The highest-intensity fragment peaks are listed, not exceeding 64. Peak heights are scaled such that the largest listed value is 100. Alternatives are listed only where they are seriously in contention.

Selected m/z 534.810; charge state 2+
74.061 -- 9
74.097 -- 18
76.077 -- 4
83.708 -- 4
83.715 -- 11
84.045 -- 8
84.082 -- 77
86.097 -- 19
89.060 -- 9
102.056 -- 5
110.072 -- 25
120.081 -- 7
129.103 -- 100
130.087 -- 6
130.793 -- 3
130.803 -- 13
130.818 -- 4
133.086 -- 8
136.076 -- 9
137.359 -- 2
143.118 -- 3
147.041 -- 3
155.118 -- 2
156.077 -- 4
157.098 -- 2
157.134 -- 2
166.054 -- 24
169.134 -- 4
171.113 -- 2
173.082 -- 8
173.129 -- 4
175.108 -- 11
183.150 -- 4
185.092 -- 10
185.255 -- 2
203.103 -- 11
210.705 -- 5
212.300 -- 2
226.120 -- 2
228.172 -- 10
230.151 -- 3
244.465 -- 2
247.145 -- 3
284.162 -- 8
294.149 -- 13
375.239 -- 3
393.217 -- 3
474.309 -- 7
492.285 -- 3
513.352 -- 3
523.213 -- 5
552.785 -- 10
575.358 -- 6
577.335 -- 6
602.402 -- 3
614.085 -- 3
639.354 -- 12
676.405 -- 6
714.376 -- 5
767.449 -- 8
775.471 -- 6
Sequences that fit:
* TTVKFVVKM[+15.9949] (prob. 99%)
Modified residues: oxidation on M9; Molecular formula: C49H85N11O13S; Cleavages seen: 7 of 8; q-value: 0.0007; Residues whose order the peaks leave open: none
Marked peaks: 84.082 is Imm-K-NH3; 166.054 is y1; 294.149 is y2; 639.354 is y5; 203.103 is b2; 175.108 is a2; 185.092 is b2-H2O; 74.061 is a1; 284.162 is b3-H2O; 767.449 is y6; 474.309 is internal-VKFV; 120.081 is Imm-F; 575.358 is y5-CH4SO; 676.405 is b6; 775.471 is b7; 577.335 is b5; 102.056 is y1-CH4SO; 393.217 is y3; 230.151 is y2-CH4SO; 375.239 is internal-VKF; 492.285 is y4

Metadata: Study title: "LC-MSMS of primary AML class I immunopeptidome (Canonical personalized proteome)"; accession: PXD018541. Material from Homo sapiens was analysed. The sample: material: leukemic blasts; clinical group: acute myeloid leukemia; extract: MHC class I peptides. The workflow contained no protease digestion step. Data were collected on Q Exactive HF.